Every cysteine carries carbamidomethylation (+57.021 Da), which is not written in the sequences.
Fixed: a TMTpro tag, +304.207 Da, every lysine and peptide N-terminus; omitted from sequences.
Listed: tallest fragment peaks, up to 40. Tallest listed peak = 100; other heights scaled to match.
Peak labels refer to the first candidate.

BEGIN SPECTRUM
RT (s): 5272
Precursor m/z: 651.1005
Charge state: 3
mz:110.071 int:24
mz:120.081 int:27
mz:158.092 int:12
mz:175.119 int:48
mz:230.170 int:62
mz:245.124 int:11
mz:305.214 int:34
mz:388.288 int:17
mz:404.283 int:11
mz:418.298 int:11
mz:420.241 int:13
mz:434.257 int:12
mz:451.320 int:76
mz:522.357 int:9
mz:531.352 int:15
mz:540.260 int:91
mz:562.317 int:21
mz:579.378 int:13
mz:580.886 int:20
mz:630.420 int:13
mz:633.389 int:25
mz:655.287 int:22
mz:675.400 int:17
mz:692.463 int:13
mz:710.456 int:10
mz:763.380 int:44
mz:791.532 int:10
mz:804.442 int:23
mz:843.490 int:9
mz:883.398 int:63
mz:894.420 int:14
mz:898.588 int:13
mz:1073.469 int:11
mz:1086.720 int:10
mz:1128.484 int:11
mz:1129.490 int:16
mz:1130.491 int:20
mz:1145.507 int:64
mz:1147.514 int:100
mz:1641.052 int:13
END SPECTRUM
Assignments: {"305.214": "tag ion", "451.320": "y1", "531.352": "b5²⁺", "579.378": "y2", "580.886": "b6²⁺", "630.420": "b7²⁺", "692.463": "y3", "791.532": "y4", "1086.720": "y7"}
Peptide candidates:
1. GAKPVVVLQK - high
Modified residues: only the fixed ones
Elemental formula: C72[13C]21H162N16[15N]6O21
Theoretical neutral mass: 1950.2812 Da
Precursor mass error: -0.8 ppm
Matched intensity: 19%
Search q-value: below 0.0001
Species: Homo sapiens
Neutral mass: 1950.280 Da
Residues whose order the peaks leave open: G1-K3, P4-V5

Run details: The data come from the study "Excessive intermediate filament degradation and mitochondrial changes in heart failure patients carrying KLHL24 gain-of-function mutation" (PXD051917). The origin of the sample is Homo sapiens. The protein sample was treated with trypsin for digestion. Instrument = Orbitrap Exploris 480; fragmentation = HCD.